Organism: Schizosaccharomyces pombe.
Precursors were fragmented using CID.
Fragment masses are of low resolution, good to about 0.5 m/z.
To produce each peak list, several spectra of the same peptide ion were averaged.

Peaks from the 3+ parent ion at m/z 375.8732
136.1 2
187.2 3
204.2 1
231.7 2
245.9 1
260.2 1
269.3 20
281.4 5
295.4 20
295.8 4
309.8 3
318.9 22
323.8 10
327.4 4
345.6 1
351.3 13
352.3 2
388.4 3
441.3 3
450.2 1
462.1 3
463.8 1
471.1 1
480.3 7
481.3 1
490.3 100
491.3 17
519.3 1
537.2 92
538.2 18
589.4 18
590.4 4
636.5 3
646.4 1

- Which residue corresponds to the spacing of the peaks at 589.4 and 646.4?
  It works out to 57.0, which fits glycine (G) (residue mass 57.0).

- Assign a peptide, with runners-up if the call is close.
  RIGYVGEFGK
Confidence: firm
Also possible: none close

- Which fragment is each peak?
  187.2  y2-NH3
269.3  y5²⁺
295.4  b5²⁺
309.8  y6-H2O²⁺
318.9  y6²⁺
323.8  b6²⁺
327.4  b3
351.3  y3
352.3  y3 13C
388.4  b7²⁺
480.3  y4
481.3  y4 13C
490.3  b4 or b9²⁺
537.2  y5
538.2  y5 13C
589.4  b5
590.4  b5 13C
636.5  y6
646.4  b6